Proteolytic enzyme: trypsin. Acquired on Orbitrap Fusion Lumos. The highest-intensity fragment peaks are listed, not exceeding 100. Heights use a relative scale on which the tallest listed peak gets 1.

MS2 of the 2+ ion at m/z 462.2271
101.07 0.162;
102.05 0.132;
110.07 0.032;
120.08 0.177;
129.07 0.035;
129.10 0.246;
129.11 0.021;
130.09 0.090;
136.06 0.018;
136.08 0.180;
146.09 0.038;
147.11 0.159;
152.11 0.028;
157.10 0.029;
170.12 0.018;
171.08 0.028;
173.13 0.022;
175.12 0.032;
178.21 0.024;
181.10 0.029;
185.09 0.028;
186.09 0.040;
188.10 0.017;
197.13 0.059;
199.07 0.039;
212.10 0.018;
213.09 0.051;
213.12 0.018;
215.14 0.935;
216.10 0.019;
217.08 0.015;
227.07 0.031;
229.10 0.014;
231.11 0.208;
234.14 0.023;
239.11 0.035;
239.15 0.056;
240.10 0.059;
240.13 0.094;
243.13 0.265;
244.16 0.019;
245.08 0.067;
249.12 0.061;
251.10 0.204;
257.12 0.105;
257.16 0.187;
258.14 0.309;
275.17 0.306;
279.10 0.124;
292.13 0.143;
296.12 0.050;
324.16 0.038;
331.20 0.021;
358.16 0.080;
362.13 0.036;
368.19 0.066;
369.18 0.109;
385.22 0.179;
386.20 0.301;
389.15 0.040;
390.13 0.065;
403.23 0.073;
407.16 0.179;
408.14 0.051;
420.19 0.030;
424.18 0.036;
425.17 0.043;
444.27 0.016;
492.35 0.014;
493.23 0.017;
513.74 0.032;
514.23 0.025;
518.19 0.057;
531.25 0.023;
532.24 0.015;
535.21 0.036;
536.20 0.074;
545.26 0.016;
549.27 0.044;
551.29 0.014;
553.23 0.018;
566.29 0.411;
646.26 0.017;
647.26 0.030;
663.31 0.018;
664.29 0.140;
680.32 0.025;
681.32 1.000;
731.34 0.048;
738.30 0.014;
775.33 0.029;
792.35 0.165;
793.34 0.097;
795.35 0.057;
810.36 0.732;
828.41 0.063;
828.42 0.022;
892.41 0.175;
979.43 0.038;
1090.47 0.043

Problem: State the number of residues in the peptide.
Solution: 7 residues.

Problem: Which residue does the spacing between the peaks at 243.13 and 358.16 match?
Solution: Between the peaks lies a gap of 115.03, matching aspartate (D), for which the residue mass is 115.03.

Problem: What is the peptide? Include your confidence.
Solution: LEDYQQK
Probability: 99%

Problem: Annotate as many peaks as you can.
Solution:
  147.11 y1 +K
  275.17 y2 +Q
  403.23 y3 +Q
  566.29 y4 +Y
  681.32 y5 +D
  810.36 y6 +E
  243.13 b2 +LE
  358.16 b3 +D
  129.10 y1-H2O
  130.09 y1-NH3
  257.16 y2-H2O
  258.14 y2-NH3
  385.22 y3-H2O
  386.20 y3-NH3
  549.27 y4-NH3
  663.31 y5-H2O
  664.29 y5-NH3
  792.35 y6-H2O
  793.34 y6-NH3
  215.14 a2
  217.08 internal-ED-CO
  227.07 internal-ED-H2O
  245.08 internal-ED
  251.10 internal-DY-CO
  257.12 internal-QQ
  279.10 internal-DY
  292.13 internal-YQ
  390.13 internal-EDY-H2O
  407.16 internal-DYQ
  408.14 internal-EDY
  420.19 internal-YQQ
  535.21 internal-DYQQ
  536.20 internal-EDYQ
  101.07 immonium Q
  102.05 immonium E
  136.08 immonium Y